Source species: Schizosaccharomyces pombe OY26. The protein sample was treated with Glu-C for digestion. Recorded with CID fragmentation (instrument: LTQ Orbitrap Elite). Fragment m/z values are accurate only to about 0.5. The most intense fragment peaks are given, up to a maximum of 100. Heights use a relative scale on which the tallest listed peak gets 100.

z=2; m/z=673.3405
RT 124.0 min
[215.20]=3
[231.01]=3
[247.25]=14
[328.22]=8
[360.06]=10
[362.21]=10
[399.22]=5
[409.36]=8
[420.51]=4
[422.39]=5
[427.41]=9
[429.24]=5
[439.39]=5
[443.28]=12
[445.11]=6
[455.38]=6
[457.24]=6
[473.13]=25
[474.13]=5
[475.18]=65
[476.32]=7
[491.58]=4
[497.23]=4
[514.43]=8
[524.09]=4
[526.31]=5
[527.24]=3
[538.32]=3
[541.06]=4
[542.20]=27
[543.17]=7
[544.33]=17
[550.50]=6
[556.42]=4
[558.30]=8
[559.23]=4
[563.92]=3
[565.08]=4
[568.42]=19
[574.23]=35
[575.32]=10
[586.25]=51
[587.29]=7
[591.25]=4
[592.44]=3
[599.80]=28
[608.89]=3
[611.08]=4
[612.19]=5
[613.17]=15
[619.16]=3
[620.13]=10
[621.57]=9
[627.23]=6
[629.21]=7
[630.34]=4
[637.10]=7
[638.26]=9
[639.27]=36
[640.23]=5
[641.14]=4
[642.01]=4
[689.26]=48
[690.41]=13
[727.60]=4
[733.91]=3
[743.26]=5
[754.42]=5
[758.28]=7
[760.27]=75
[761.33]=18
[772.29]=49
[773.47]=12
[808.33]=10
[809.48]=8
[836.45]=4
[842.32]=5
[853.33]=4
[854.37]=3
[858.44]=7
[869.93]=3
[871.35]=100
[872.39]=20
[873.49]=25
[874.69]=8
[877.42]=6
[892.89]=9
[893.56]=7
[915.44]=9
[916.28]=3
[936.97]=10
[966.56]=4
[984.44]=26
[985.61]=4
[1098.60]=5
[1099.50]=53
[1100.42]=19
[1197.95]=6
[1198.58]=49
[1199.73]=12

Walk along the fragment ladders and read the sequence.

For the precursor at m/z 673.3405 in charge state 2+, the neutral mass is 1344.666 Da.

y series | from C-terminus | start H2O + H+ (19.018):
y2 247.25: +228.23 = a gap that may be D + L/I, or E + V, or M + P, or N + N (this step gives no order)
y3 362.21: +114.96 = D
y4 475.18: +112.97 = L/I
y5 574.23: +99.05 = V
y6 689.26: +115.03 = D
y7 760.27: +71.01 = A
y8 873.49: +113.22 = L/I
End of the y ladder to MH+: 472.18 = a gap, left open

Take a proton (1.007) as the start and read the b series from the N-terminus:
b2 231.01: +230.00 = a gap that may be D + D, or E + T, or M + V (this step gives no order)
b3 360.06: +129.05 = E
b4 473.13: +113.07 = L/I
b5 586.25: +113.12 = L/I
b? 772.29: +186.04 = a gap that may be W, or A + D, or E + G, or S + V (this step gives no order)
b? 871.35: +99.06 = V
b? 984.44: +113.09 = L/I
b? 1099.50: +115.06 = D
b? 1198.58: +99.08 = V
From the last b ion up to MH+ less water: 129.08 = E

From these steps alone: [230.00]ELLADVLDVE. Leu and Ile weigh the same, so both are written L.

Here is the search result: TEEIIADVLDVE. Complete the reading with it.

TE accounts for the 230.00 gap (calc. 230.090).
The peptide's calculated mass is 1344.666 Da.

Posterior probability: 0.99
Marked peaks: 231.01 -> b2, 247.25 -> y2, 360.06 -> b3, 362.21 -> y3, 445.11 -> a4, 457.24 -> y4-H2O, 473.13 -> b4, 474.13 -> b4 13C, 475.18 -> y4, 476.32 -> y4 13C, 558.30 -> a5, 574.23 -> y5, 575.32 -> y5 13C, 586.25 -> b5, 587.29 -> b5 13C, 639.27 -> b6-H2O, 640.23 -> b6-H2O 13C, 689.26 -> y6, 690.41 -> y6 13C, 760.27 -> y7, 761.33 -> y7 13C, 772.29 -> b7, 773.47 -> b7 13C, 853.33 -> b8-H2O, 871.35 -> b8, 872.39 -> b8 13C, 873.49 -> y8, 984.44 -> b9, 985.61 -> b9 13C, 1099.50 -> b10, 1100.42 -> b10 13C, 1198.58 -> b11, 1199.73 -> b11 13C